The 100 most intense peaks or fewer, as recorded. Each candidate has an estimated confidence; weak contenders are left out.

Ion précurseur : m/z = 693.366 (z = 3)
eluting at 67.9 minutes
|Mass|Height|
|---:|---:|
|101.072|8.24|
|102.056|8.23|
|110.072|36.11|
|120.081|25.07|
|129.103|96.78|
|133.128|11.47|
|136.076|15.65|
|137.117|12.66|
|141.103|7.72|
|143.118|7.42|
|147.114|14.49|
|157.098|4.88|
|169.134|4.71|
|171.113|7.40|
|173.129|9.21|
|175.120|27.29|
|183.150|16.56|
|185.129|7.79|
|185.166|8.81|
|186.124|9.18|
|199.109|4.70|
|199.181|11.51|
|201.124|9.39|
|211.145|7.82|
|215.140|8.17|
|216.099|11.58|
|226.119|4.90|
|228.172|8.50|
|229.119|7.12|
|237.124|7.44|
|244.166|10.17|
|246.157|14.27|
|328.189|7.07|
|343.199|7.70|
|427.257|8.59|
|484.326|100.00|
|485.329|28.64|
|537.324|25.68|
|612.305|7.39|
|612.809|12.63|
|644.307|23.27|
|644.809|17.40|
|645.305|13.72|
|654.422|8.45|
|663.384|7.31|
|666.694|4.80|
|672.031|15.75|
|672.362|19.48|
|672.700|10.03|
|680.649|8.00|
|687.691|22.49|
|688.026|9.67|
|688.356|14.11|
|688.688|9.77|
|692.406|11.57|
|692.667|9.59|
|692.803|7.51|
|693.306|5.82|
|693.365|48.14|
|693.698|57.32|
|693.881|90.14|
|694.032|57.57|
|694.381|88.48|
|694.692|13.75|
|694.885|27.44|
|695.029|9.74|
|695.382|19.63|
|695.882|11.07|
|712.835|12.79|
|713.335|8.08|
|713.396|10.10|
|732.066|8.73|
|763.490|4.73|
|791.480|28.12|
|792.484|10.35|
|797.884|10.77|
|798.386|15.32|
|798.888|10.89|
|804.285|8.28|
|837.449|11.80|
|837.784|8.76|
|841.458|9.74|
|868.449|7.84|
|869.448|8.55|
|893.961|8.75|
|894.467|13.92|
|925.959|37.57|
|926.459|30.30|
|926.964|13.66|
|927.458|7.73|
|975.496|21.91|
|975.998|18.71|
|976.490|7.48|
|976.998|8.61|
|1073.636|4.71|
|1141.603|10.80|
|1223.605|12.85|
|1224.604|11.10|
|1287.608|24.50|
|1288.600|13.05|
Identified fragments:
mz,ion
175.120,y1
484.326,y4
713.396,y6
841.458,y7
1287.608,y11
644.307,y11++
712.835,y12++
868.449,y15++
925.959,y16++
975.496,y17++
228.172,b2
343.199,b3
654.422,b6
791.480,b7
797.884,b14++
1223.605,y11-CH4SO
612.305,y11-CH4SO++
893.961,y16-CH4SO++
211.145,b2-NH3
763.490,a7
672.031,precursor-CH4SO+++
687.691,precursor-NH3+++
693.365,precursor+++
328.189,int. VDL
427.257,int. VDLV
101.072,imm Q
110.072,imm H
485.329,y4 13C
644.809,y11++ 13C
645.305,y11++ 13C2
672.362,precursor-CH4SO+++ 13C
672.700,precursor-CH4SO+++ 13C2
688.026,precursor-NH3+++ 13C
688.356,precursor-NH3+++ 13C2
688.688,precursor-NH3+++ 13C3
693.698,precursor+++ 13C
694.032,precursor+++ 13C2
713.335,y12++ 13C
792.484,b7 13C
798.386,b14++ 13C
798.888,b14++ 13C2
894.467,y16-CH4SO++ 13C
926.459,y16++ 13C
926.964,y16++ 13C2
927.458,y16++ 13C3
975.998,y17++ 13C
1224.604,y11-CH4SO 13C
1288.600,y11 13C
Rank 1: KVDLVVHPSM[Oxidation]DQNDPLVR - very strong
Chemical formula: C89H148N26O29S; Share of listed intensity explained: 54%; Bonds covered: 9 of 17; Source protein: General transcription factor 3C polypeptide 1 (GTF3C1, Q12789); Protein positions: 687-704; Taxon: Homo sapiens; Observed mass: 2077.076 Da

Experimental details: The sample comes from Homo sapiens. Proteolytic enzyme: trypsin. Fragmentation was done with HCD.